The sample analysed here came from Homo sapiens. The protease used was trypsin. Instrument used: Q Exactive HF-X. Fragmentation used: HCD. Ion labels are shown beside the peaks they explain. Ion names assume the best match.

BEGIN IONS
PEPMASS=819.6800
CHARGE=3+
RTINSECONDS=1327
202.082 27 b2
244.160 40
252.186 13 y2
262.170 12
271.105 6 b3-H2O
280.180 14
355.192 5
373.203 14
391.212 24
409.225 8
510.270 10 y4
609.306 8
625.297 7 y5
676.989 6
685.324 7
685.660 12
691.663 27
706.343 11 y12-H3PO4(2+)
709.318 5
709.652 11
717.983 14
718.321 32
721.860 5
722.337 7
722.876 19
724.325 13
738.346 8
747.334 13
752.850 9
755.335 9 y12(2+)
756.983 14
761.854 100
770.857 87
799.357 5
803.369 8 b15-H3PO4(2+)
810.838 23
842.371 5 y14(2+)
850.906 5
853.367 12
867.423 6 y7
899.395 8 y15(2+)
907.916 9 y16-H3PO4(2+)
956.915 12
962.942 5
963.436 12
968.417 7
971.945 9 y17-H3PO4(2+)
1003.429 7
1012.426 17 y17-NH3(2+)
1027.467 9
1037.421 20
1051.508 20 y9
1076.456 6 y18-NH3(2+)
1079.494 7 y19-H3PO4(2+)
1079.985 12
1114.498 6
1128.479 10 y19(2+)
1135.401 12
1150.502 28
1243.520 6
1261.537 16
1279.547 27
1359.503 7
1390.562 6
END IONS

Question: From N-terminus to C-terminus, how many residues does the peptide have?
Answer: Its length is 21 residues.

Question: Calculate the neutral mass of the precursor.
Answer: It is 2456.018 Da, since (m/z − 1.00728) × 3 gives that value.

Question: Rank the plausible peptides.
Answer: NSSQQDNSSR[+6.0201]ES[+79.9663]PSLEDEETK[+4.0251]
Confidence: good, 90%
Competing matches: NSSQQDNSS[+79.9663]R[+6.0201]ESPSLEDEETK[+4.0251] (speculative, 5%)
The site of the modification is ambiguous.

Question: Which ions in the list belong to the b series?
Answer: b2.

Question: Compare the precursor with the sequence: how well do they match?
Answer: The error is -1.6 ppm, given a calculated m/z of 819.6813.